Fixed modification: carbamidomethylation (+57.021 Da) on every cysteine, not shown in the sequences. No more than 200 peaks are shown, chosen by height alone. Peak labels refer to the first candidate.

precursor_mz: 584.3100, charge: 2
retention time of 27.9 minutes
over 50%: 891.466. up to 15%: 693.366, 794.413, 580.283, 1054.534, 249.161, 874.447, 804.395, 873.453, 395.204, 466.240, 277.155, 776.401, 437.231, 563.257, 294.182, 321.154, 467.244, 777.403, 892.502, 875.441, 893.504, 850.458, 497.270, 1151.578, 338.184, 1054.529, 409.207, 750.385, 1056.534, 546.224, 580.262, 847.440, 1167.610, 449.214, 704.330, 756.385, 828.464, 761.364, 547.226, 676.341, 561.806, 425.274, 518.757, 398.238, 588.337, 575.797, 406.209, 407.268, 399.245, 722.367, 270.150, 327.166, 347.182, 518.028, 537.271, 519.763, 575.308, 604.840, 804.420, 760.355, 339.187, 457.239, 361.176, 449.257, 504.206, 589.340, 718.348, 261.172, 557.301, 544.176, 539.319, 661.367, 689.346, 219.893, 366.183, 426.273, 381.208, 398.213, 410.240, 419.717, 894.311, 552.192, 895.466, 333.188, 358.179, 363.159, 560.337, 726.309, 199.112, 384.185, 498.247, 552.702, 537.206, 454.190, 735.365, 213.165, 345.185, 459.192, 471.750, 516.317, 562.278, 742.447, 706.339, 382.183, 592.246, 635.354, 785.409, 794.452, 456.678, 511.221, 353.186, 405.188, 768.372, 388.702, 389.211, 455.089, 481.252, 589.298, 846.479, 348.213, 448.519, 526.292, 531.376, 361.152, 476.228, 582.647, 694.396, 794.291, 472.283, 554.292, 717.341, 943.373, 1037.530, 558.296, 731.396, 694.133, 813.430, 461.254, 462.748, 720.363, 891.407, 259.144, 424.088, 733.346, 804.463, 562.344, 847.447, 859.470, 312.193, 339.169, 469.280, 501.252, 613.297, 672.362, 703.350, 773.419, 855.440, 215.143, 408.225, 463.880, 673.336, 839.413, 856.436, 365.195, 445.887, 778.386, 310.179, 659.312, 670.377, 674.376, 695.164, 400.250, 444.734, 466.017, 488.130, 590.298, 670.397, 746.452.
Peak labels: 338.184 -> y2 +YR | 395.204 -> y3 +G | 466.240 -> y4 +A | 580.283 -> y5 +N | 693.366 -> y6 +L | 794.413 -> y7 +T | 891.466 -> y8 +P | 1054.534 -> y9 +Y | 277.155 -> b2 +LY | 588.337 -> b5 +PTL | 773.419 -> b7 +NA | 321.154 -> y2-NH3 | 449.214 -> y4-NH3 | 563.257 -> y5-NH3 | 676.341 -> y6-NH3 | 776.401 -> y7-H2O | 388.702 -> y7-H2O^2 | 873.453 -> y8-H2O | 874.447 -> y8-NH3 | 437.231 -> y8-H2O^2 | 259.144 -> b2-H2O | 457.239 -> b4-H2O | 756.385 -> b7-NH3 | 249.161 -> a2 | 575.308 -> p-H2O^2 | 575.797 -> p-NH3^2 | 1167.610 -> p | 294.182 -> internal PTL-H2O | 312.193 -> internal PTL | 497.270 -> internal PTLNA | 554.292 -> internal PTLNAG | 339.187 -> y2 M+1 | 467.244 -> y4 M+1 | 589.340 -> b5 M+1 | 777.403 -> y7-H2O M+1
Sequence: LYPTLNAGYR
Assignment confidence: secure, 99%
Modified residues: none
Formula: C54H82N14O15
Mass error: -2.5 ppm
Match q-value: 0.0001
From protein: TonB-dependent receptor (CCNA_00858, A0A0H3C6P3)
Location: 470-479
Species: Caulobacter vibrioides
Measured neutral mass: 1166.605 Da
Stretches of unproven order: Y9-R10

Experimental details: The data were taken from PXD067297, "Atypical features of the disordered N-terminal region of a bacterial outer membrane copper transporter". The sample was obtained from Caulobacter vibrioides NA1000. Recorded for this sample: strain: NA1000; medium: PYE. Digest: trypsin. The measurements were made on timsTOF Pro.